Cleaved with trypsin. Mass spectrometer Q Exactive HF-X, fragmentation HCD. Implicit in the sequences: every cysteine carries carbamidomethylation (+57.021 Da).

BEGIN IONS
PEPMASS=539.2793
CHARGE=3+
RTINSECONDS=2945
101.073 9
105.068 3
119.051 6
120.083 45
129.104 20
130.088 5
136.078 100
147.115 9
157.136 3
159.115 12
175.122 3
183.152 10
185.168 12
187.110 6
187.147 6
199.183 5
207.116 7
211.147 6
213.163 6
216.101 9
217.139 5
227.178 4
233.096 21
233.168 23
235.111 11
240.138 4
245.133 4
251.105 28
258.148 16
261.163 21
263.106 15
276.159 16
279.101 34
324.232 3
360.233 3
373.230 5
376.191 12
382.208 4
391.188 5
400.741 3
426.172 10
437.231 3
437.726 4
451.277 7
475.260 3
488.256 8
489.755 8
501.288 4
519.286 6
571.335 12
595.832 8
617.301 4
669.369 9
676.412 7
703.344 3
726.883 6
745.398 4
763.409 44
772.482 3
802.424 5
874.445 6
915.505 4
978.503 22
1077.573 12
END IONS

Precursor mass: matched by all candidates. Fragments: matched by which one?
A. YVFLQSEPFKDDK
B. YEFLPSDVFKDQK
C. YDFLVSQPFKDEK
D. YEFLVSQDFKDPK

Option C: YDFLVSQPFKDEK. Matches (b and y ions) = 2 for A, 2 for B, 14 for C and 2 for D.

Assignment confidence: very strong
Peaks accounted for: imm. Y = 136.078; imm. F = 120.083; y(6) = 763.409; b(2) = 279.101; a(2) = 251.105; int. FL-CO = 233.168; y(8) = 978.503; int. FL = 261.163; y(1)-H2O = 129.104; y(2) = 276.159; y(2)-H2O = 258.148; int. DF = 263.106; int. DFL = 376.191; int. LV-CO = 185.168; int. VS-CO = 159.115; y(9) = 1077.573; int. DF-CO = 235.111; b(3) = 426.172; y(1) = 147.115; imm. Q = 101.073; y(11)++ = 669.369; int. SQ = 216.101; y(10)++ = 595.832; int. PFKD = 488.256; y(8)++ = 489.755; y(4) = 519.286; int. LV = 213.163; int. VS = 187.110; y(7)-NH3 = 874.445; y(12)++ = 726.883; int. PF-CO = 217.139; int. PFK = 373.230; y(1)-NH3 = 130.088; y(3) = 391.188; int. PF = 245.133; int. PFKDE = 617.301; y(6)++ = 382.208; int. QPFK = 501.288; y(6)-H2O = 745.398; y(7)-NH3++ = 437.726; int. FLV = 360.233; int. DFLV = 475.260; y(7)-H2O++ = 437.231